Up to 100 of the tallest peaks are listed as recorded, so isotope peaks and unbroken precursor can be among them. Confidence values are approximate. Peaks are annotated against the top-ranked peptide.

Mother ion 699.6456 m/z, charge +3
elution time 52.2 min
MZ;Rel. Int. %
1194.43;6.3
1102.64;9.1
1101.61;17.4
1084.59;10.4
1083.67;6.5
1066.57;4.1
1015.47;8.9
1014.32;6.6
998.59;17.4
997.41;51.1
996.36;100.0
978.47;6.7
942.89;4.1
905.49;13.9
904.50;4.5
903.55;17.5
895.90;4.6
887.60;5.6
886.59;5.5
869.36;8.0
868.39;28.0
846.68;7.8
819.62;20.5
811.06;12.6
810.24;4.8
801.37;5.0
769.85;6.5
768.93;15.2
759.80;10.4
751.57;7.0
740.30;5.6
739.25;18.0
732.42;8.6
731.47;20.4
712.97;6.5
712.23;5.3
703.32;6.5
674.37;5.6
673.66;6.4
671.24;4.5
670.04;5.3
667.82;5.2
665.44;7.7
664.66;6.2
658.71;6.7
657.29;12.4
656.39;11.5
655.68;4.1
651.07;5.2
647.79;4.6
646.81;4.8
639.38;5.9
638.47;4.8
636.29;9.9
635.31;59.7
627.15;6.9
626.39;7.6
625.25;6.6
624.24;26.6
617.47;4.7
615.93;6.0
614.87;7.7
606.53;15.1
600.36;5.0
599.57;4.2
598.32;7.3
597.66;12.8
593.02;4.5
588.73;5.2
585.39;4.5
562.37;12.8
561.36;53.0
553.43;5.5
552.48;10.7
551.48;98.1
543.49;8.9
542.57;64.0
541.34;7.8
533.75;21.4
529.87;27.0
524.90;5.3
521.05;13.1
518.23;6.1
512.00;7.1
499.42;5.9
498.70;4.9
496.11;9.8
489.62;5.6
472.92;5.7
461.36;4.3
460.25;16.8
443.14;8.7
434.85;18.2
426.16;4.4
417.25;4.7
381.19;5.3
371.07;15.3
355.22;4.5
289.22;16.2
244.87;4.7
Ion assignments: [(289.22, "y2"), (381.19, "b4"), (434.85, "b8^2"), (460.25, "y3"), (461.36, "y3 13C"), (496.11, "b5"), (498.70, "b9^2"), (542.57, "y10-18^2"), (551.48, "y10^2"), (561.36, "y4"), (562.37, "y4 13C"), (597.66, "b11^2 or b17-18^3"), (606.53, "y11-18^2"), (624.24, "b6"), (625.25, "b6 13C"), (626.39, "b12^2"), (635.31, "y17^3"), (656.39, "y5-18"), (674.37, "y5"), (731.47, "y6"), (732.42, "y6 13C"), (739.25, "b7"), (740.30, "b7 13C"), (759.80, "b15-18^2"), (768.93, "b15^2"), (819.62, "b16^2"), (868.39, "b8"), (869.36, "b8 13C"), (903.55, "y8"), (904.50, "y8 13C"), (996.36, "b9"), (997.41, "b9 13C"), (1084.59, "y10-17"), (1101.61, "y10"), (1102.64, "y10 13C"), (1194.43, "b11")]
Possible sequences: {"HGGEDQDEQPTGDGLTK(carb)NR": 0.90}
Mods: carbamylation on K17; Explained intensity: 63%; Cleavages seen: 14 of 18; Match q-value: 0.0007; Stretches of unproven order: H1-G2, G3-E4, P10-T11, N18-R19

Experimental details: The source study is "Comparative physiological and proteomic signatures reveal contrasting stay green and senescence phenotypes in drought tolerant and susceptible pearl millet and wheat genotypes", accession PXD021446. Organisms in this study: Triticum aestivum and [Pennisetum] glaucum subsp. monodii. Sample details: extract: total protein, SDS-PAGE pre-fractionated, in-gel tryptic digest. Protein cleavage by trypsin. Setup: LTQ Orbitrap Elite, CID. The fragment scans are low resolution (about ±0.5 m/z).